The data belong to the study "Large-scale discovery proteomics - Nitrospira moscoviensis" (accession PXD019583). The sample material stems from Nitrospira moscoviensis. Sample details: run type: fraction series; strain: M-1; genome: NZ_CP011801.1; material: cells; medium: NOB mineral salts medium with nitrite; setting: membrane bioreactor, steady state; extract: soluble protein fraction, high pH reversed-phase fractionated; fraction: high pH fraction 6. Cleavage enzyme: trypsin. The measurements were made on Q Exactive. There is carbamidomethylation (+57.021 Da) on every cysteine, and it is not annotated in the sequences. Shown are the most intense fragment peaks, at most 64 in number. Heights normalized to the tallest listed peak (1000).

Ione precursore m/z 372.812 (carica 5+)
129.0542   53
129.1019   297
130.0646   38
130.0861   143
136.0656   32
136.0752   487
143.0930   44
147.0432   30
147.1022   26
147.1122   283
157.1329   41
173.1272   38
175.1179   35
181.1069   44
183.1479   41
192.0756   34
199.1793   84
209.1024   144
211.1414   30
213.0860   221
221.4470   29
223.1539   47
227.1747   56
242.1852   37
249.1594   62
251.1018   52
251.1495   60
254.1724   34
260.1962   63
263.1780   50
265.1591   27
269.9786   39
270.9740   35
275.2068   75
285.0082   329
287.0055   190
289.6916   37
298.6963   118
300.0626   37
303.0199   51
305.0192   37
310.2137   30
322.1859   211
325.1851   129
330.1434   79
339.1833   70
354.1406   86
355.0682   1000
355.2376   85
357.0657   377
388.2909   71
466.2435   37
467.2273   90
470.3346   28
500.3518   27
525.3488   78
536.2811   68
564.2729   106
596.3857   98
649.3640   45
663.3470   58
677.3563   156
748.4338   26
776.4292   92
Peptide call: LSEHPIVPDYLAHIKK
Probability: 0.99
Elemental formula: C87H138N22O23; Theoretical neutral mass: 1859.0305 Da; Organism: Nitrospira moscoviensis; Stretches of unproven order: L1-H4, P8-Y10
Fragment ions: 129.1019: y1-H2O, 130.0861: y1-NH3, 136.0752: imm. Y, 147.1122: y1, 173.1272: a2, 263.1780: y4 2+, 275.2068: y2, 298.6963: y5 2+, 310.2137: internal-PIV, 322.1859: internal-LAH, 339.1833: b6 2+, 354.1406: internal-SEH, 355.2376: y6 2+, 388.2909: y3, 467.2273: b4, 525.3488: y4, 536.2811: a5, 564.2729: b5, 596.3857: y5, 649.3640: a6, 677.3563: b6, 748.4338: a7, 776.4292: b7